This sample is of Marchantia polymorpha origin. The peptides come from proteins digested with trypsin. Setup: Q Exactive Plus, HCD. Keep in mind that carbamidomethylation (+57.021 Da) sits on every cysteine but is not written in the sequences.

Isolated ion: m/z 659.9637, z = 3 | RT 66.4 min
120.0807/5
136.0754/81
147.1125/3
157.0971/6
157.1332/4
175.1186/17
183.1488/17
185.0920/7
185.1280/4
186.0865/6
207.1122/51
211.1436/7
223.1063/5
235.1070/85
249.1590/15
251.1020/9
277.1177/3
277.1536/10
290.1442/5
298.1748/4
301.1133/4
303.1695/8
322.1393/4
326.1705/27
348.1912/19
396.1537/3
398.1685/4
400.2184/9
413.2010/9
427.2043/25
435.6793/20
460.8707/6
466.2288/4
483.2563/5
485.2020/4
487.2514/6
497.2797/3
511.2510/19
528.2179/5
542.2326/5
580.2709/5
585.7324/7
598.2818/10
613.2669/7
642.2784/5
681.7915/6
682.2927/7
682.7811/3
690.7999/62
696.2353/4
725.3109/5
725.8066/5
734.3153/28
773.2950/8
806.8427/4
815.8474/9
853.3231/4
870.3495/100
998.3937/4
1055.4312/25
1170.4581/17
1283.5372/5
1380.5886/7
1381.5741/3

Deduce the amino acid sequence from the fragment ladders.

The precursor has m/z 659.9637 and charge 3+, which gives a neutral mass of 1976.869 Da.

y ions, from the C-terminus, starting at water plus a proton (19.018):
y1 175.1186: +156.1008 = R
y2 290.1442: +115.0256 = D
y3 427.2043: +137.0601 = H
y4 542.2326: +115.0283 = D
y5 613.2669: +71.0343 = A
y6 773.2950: +160.0281 = C(+57.02)
y7 870.3495: +97.0545 = P
y9 1055.4312: +185.0817 = a gap that fits A + N, or G + Q (order open)
y10 1170.4581: +115.0269 = D
y11 1283.5372: +113.0791 = L/I
y12 1380.5886: +97.0514 = P
MH+ minus the last y ion: 597.29 = a stretch of undetermined residues

The b series goes from the N-terminus, and its starting value is a proton (1.007):
b2 235.1070: +234.0997 = a gap that fits A + Y, or F + S, or H + P (order open)
b3 348.1912: +113.0842 = L/I
b4 511.2510: +163.0598 = Y
b5 598.2818: +87.0308 = S

Putting the steps together: {234.0997}LYSPLD{185.0817}PCADHDR. This is not a full sequence. I and L are not distinguished.

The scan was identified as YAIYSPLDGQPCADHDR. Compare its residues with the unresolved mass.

234.0997 Da is YA, whose residues add up to 234.100.
185.0817 Da is GQ, whose residues add up to 185.080.
Its calculated mass is 1976.869 Da, and the precursor gives 1976.869.

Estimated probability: 0.99
Explained peaks:
mz,ion
175.1186,y(1)
290.1442,y(2)
427.2043,y(3)
542.2326,y(4)
613.2669,y(5)
773.2950,y(6)
870.3495,y(7)
435.6793,y(7)++
1055.4312,y(9)
528.2179,y(9)++
1170.4581,y(10)
585.7324,y(10)++
1283.5372,y(11)
642.2784,y(11)++
1380.5886,y(12)
690.7999,y(12)++
734.3153,y(13)++
815.8474,y(14)++
235.1070,b(2)
348.1912,b(3)
511.2510,b(4)
598.2818,b(5)
853.3231,y(7)-NH3
681.7915,y(12)-H2O++
682.2927,y(12)-NH3++
725.3109,y(13)-H2O++
725.8066,y(13)-NH3++
806.8427,y(14)-H2O++
580.2709,b(5)-H2O
207.1122,a(2)
483.2563,a(4)
157.0971,int. SP-CO
157.1332,int. AI-CO
183.1488,int. PL-CO
185.0920,int. SP
185.1280,int. AI
186.0865,int. GQ
211.1436,int. PL
223.1063,int. YS-CO
249.1590,int. IY-CO
251.1020,int. YS
277.1536,int. IY
298.1748,int. SPL
301.1133,int. DGQ
326.1705,int. PLD
398.1685,int. DGQP
413.2010,int. SPLD
696.2353,int. PCADHD
136.0754,immonium Y